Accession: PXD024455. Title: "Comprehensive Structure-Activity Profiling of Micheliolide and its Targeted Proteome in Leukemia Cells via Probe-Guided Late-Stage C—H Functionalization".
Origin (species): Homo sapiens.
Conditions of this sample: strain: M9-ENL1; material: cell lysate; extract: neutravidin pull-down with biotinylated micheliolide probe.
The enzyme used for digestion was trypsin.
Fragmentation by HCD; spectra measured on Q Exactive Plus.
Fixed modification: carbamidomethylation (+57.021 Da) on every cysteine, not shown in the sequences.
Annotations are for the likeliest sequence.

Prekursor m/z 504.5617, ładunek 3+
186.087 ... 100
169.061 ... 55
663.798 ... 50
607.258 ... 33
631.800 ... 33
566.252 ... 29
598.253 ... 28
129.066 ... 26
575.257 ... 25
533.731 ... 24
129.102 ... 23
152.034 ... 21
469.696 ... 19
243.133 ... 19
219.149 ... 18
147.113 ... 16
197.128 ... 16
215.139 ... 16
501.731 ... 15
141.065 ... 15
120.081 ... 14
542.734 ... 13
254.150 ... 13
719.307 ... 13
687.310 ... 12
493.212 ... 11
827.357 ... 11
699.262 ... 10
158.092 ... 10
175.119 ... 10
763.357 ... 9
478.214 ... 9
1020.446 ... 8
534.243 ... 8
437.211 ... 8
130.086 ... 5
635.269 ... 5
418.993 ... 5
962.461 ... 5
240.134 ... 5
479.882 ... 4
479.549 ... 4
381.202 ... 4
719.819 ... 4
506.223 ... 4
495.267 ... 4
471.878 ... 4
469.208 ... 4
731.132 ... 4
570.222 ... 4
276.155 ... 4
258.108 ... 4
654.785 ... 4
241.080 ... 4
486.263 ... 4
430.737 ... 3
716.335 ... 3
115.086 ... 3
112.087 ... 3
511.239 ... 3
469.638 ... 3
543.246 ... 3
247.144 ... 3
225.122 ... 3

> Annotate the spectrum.
b_2 at 186.09 | b_2-NH3 at 169.06 | y_10++ at 663.80 | y_9++ at 607.26 | y_10-CH4SO++ at 631.80 | y_9-H2O++ at 598.25 | y_9-CH4SO++ at 575.26 | y_8-H2O++ at 533.73 | y_1-H2O at 129.10 | y_7-NH3++ at 469.70 | int. IE at 243.13 | y_1 at 147.11 | int. IE-CO at 215.14 | y_8++ at 542.73 | y_11-NH3++ at 719.31 | y_6 at 827.36 | y_5 at 699.26 | a_2 at 158.09 | y_7++ at 478.21 | y_1-NH3 at 130.09 | y_5-CH4SO at 635.27 | y_7-H2O++ at 469.21 | y_4 at 570.22 | y_2 at 276.16 | int. EQ at 258.11 | y_10-H2O++ at 654.79 | int. IE-H2O at 225.12

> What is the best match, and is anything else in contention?
GQIEEQKEM[+15.9949]M[+15.9949]EK
How sure: near certain
Alternative assignments: none in contention

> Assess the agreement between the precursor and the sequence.
The m/z should be 504.5621 in theory, so the error is -0.7 ppm.

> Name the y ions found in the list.
y1, y2, y4, y5, y6, y7, y8, y9 and y10.

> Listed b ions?
b2.

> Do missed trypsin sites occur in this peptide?
The number of missed sites is 1: after K7.